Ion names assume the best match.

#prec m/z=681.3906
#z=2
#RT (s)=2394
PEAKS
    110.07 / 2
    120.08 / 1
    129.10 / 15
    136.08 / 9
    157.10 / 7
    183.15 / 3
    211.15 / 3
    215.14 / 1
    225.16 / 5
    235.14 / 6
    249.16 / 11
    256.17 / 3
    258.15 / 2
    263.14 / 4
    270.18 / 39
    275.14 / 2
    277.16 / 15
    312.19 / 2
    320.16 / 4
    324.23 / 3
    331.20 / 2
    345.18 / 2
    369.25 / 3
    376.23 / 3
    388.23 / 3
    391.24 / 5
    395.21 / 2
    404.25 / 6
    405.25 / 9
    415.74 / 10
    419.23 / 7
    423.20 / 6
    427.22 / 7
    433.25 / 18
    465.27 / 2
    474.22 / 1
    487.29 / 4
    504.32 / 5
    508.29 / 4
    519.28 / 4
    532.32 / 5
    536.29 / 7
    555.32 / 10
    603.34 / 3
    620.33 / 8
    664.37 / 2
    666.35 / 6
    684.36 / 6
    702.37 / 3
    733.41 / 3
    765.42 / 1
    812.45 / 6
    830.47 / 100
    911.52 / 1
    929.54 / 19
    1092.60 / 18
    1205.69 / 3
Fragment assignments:
404.25,y3
519.28,y4
620.33,y5
733.41,y6
830.47,y7
415.74,y7++
929.54,y8
465.27,y8++
1092.60,y9
1205.69,y10
157.10,b2
270.18,b3
433.25,b4
532.32,b5
258.15,y2-H2O
812.45,y7-H2O
911.52,y8-H2O
129.10,a2
405.25,a4
504.32,a5
183.15,PL-CO internal
211.15,PL internal
215.14,LT internal
235.14,YV-CO internal
249.16,IY-CO internal
263.14,YV internal
277.16,IY internal
312.19,PLT internal
345.18,TDK internal
376.23,VIY internal
427.22,PLTD internal
474.22,TDKE internal
555.32,PLTDK internal
684.36,PLTDKE internal
136.08,Imm-Y
Rank 1: GVIYVPLTDKEK
Assignment confidence: secure
PTMs: none
Chemical formula: C63H104N14O19
Precursor mass error: +4.7 ppm
Organism: Homo sapiens
Neutral mass: 1360.767 Da
Residues whose order the peaks leave open: G1-V2, K10-K12

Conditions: The origin of the sample is Homo sapiens. Peptide fragmentation: HCD.